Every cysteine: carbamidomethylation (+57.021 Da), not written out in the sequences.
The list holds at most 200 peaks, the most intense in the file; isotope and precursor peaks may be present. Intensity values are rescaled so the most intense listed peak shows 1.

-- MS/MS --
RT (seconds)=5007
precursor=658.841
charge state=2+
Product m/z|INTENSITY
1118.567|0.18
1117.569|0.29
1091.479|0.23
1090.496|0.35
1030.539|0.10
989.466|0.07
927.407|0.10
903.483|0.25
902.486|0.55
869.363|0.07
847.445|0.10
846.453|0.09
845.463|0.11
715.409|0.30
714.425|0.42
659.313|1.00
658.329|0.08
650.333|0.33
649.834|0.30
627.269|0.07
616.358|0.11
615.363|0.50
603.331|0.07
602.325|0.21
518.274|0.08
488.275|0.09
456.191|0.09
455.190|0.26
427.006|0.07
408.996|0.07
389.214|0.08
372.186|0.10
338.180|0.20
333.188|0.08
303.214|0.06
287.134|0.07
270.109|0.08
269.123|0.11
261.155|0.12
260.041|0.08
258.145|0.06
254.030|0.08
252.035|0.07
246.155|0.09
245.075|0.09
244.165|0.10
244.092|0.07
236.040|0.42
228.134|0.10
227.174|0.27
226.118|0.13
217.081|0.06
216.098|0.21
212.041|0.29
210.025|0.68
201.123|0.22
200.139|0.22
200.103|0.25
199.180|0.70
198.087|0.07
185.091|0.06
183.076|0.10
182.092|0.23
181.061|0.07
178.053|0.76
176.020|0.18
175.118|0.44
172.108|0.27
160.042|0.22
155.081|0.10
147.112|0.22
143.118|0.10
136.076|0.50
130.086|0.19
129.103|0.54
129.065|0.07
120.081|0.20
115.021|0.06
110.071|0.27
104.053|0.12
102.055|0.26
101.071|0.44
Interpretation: QASQGMVGQLAAR (prob. 99%)
Molecular formula: C53H93N19O18S; Calculated mass: 1315.6667 Da; Explained intensity: 33%; Backbone bonds with an ion: 8 of 12; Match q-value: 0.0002; Neutral mass: 1315.667 Da; Stretches of unproven order: Q1-A2, G8-A11
Annotation:
* 902.486 = y9
* 615.363 = y6
* 175.118 = y1
* 101.071 = a1
* 714.425 = y7
* 650.333 = precursor-17^2
* 649.834 = precursor-18^2
* 1117.569 = y11
* 172.108 = a2
* 455.190 = b5-17
* 903.483 = y9+i
* 200.103 = b2
* 182.092 = b2-18
* 1118.567 = y11+i
* 104.053 = imm(M)
* 269.123 = b3-18
* 845.463 = y8
* 1030.539 = y10
* 183.076 = b2-17
* 456.191 = b5-17+i
* 246.155 = y2
* 270.109 = b3-17
* 287.134 = b3

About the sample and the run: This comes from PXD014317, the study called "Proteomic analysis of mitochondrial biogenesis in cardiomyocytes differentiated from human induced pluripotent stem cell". Species listed for the study: Homo sapiens and Mus musculus. The sample: material: heart; time: neonatal (postnatal day 1); extract: mitochondria-enriched protein extract. For digestion, trypsin was used. MS used: Q Exactive.